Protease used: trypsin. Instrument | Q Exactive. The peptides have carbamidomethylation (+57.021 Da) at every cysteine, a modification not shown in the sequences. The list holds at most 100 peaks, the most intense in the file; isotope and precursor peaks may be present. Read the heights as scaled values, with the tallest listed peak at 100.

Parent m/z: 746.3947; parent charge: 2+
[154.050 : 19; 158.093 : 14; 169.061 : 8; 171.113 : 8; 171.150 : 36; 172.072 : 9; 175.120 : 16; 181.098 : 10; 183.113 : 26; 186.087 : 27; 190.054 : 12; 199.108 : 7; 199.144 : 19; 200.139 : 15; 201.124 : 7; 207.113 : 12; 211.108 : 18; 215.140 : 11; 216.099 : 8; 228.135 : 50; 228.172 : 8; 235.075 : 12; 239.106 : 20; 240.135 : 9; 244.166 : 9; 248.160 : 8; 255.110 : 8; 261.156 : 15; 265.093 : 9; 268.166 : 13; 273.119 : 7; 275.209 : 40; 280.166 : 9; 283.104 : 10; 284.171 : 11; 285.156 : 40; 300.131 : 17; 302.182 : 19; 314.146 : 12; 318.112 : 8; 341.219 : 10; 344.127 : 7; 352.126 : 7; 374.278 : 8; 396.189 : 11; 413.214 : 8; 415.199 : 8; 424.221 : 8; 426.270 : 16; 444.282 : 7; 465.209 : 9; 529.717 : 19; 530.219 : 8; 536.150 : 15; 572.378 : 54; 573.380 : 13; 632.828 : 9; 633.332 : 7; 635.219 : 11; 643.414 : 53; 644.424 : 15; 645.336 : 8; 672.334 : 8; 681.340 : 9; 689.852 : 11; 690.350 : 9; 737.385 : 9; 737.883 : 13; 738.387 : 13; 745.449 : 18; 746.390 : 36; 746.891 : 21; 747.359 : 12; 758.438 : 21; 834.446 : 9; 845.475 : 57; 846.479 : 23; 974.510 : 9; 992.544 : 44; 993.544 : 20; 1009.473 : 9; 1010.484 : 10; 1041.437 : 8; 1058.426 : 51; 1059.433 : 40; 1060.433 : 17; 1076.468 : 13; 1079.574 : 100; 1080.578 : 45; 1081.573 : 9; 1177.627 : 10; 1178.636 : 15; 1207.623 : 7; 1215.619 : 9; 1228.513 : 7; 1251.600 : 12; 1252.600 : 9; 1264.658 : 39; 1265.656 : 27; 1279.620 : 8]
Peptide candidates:
1. LNGQSFSDAPTVKK (confidence 99%)
Chemical formula: C65H106N18O22
Calculated mass: 1490.7729 Da
Explained intensity: 59%
Fragment ions: y2 275.209, y3 374.278, y5 572.378, y6 643.414, y7 758.438, y8 845.475, y9 992.544, y10 1079.574, y11 1207.623, y12 1264.658, y12^2 632.828, y13^2 689.852, b2 228.135, b3 285.156, b4 413.214, y13-NH3^2 681.340, b2-NH3 211.108, b4-NH3 396.189, a2 200.139, precursor-H2O^2 737.385, precursor-NH3^2 737.883, precursor^2 746.390, int GQ-CO 158.093, int PT-CO 171.113, int NG 172.072, int PT-H2O 181.098, int TV-H2O 183.113, int GQ 186.087, int PT 199.108, int TV 201.124, int QS 216.099, int VK 228.172, int GQS-H2O 255.110, int GQS 273.119, int NGQ 300.131, int PTVK 426.270, y5 13C 573.380, y12^2 13C 633.332, y13^2 13C 690.350, precursor-NH3^2 13C 738.387, precursor^2 13C 746.891, y8 13C 846.479, y9 13C 993.544, y10 13C 1080.578, y10 13C2 1081.573, y12 13C 1265.656